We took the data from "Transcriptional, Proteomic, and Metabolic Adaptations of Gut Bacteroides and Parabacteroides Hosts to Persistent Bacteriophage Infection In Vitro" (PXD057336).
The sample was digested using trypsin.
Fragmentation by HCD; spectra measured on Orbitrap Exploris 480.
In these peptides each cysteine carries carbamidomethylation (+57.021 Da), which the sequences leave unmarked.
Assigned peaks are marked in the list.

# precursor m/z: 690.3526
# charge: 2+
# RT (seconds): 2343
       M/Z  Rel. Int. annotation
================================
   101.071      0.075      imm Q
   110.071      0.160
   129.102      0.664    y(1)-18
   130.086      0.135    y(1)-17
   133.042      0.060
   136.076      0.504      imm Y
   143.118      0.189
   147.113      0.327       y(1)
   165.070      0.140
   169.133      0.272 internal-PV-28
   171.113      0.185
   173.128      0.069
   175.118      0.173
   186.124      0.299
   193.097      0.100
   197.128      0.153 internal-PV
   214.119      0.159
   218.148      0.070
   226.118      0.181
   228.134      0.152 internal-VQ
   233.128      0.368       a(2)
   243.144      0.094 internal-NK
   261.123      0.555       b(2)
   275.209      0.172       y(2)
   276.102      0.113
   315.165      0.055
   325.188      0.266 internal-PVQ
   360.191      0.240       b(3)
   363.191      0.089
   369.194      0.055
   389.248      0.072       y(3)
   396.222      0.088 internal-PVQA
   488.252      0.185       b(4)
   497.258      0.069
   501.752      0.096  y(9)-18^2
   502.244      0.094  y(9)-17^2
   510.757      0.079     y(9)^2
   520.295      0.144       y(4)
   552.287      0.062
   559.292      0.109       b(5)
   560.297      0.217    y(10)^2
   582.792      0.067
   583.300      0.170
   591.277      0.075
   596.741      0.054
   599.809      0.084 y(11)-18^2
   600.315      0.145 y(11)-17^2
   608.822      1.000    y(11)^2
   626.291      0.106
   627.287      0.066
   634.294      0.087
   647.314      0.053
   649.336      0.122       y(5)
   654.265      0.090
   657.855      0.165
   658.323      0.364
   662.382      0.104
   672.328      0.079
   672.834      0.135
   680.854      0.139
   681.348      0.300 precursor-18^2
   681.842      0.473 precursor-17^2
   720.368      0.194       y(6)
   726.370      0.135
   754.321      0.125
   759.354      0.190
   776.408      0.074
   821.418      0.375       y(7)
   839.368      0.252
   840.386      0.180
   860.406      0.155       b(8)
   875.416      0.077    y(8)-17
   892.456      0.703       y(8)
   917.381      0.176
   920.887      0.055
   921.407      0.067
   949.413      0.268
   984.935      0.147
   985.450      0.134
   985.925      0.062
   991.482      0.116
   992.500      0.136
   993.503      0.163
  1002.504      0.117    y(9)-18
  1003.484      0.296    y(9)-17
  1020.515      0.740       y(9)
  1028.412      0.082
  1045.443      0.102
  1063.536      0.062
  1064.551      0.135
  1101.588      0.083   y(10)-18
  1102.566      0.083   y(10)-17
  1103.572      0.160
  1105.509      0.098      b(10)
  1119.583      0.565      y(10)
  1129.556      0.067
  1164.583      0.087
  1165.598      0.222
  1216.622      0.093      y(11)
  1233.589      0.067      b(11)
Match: YPVQATAEMNKK (near certain)
Modified residues: none
Error: -0.6 ppm
Share of listed intensity explained: 60%
Residues whose order the peaks leave open: none